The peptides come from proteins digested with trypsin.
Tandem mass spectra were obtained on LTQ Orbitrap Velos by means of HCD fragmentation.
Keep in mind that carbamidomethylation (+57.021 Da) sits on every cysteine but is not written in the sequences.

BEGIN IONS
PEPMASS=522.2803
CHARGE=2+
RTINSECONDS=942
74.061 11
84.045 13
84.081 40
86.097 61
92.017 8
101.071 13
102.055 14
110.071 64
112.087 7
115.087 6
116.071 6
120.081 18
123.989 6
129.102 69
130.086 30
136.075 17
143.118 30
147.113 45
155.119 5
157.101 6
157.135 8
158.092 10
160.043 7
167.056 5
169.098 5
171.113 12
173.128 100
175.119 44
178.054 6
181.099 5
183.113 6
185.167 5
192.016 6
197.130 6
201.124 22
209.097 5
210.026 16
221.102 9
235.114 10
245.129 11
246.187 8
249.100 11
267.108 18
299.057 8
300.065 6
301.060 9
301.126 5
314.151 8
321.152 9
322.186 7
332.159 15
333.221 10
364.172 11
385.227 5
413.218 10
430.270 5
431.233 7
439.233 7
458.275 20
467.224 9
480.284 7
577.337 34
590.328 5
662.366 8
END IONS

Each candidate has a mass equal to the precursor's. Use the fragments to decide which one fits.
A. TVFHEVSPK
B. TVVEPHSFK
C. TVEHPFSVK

Option C, TVEHPFSVK. In terms of matched b and y ions, the counts are 3 for A, 2 for B and 5 for C.

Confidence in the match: 98%
Ions assigned:
m/z 147.113: y1 +K
m/z 480.284: y4 +FSV
m/z 577.337: y5 +P
m/z 201.124: b2 +TV
m/z 467.224: b4 +EH
m/z 129.102: y1-18
m/z 130.086: y1-17
m/z 413.218: y7-18^2
m/z 183.113: b2-18
m/z 74.061: a1
m/z 173.128: a2
m/z 439.233: a4
m/z 314.151: internal PFS-18
m/z 332.159: internal PFS
m/z 431.233: internal PFSV
m/z 84.045: imm(E-18)
m/z 84.081: imm(K-17)
m/z 102.055: imm(E)
m/z 110.071: imm(H)
m/z 120.081: imm(F)